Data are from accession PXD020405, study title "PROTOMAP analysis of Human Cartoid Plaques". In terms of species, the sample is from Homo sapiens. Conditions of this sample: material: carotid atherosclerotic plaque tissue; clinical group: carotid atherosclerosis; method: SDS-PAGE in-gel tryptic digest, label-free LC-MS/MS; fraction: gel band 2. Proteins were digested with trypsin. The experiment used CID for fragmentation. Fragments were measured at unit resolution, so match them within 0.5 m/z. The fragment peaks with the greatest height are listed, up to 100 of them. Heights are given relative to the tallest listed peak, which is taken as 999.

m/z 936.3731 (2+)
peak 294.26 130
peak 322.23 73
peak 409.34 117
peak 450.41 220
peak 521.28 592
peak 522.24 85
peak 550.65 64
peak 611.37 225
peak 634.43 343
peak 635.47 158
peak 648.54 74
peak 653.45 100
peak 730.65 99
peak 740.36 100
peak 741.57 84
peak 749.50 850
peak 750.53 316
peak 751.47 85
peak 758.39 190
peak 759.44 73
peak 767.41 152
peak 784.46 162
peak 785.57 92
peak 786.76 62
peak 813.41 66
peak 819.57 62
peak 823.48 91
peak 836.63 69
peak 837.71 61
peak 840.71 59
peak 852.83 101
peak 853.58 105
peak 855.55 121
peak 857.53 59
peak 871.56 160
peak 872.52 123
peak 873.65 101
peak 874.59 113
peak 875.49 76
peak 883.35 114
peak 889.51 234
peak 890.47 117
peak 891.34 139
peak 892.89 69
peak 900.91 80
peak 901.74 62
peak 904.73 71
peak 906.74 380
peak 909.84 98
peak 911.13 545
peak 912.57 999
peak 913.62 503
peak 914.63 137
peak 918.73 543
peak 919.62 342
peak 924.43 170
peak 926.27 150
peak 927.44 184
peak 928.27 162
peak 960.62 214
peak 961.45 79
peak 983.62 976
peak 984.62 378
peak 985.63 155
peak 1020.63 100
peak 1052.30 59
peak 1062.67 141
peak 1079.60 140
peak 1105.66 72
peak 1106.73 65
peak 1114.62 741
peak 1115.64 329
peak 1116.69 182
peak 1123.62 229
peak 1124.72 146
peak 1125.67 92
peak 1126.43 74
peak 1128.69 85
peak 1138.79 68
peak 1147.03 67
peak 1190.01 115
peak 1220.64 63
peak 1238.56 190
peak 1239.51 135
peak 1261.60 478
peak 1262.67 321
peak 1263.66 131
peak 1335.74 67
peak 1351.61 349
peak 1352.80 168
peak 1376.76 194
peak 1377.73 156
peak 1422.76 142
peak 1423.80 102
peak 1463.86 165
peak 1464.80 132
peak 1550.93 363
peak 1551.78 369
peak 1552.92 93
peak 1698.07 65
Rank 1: C[Propionamide]FSSDFMAYDIAC[Carbamidomethyl]DR (70%)
Measured neutral mass: 1870.732 Da
What each peak is: 912.57 -> y7, 983.62 -> y8, 749.50 -> y6, 1114.62 -> y9, 521.28 -> y4, 913.62 -> y7 iso1, 1261.60 -> y10, 984.62 -> y8 iso1, 1551.78 -> y13 iso1, 1550.93 -> y13, 1351.61 -> b11, 634.43 -> y5, 1115.64 -> y9 iso1, 1262.67 -> y10 iso1, 750.53 -> y6 iso1, 889.51 -> b7, 1123.62 -> b9, 611.37 -> b5, 450.41 -> y3, 960.62 -> b8, 1376.76 -> y11, 1238.56 -> b10, 758.39 -> b6, 927.44 -> parent-H2O++, 1352.80 -> b11 iso1, 1463.86 -> y12, 871.56 -> b7-H2O, 635.47 -> y5 iso1, 1377.73 -> y11 iso1, 1124.72 -> b9 iso1, 1422.76 -> b12, 1239.51 -> b10 iso1, 1464.80 -> y12 iso1, 294.26 -> a2, 890.47 -> b7 iso1, 409.34 -> b3, 1423.80 -> b12 iso1, 740.36 -> b6-H2O, 522.24 -> y4 iso1, 961.45 -> b8 iso1, 759.44 -> b6 iso1, 322.23 -> b2, 1105.66 -> b9-H2O, 1220.64 -> b10-H2O, 840.71 -> y14-H2O++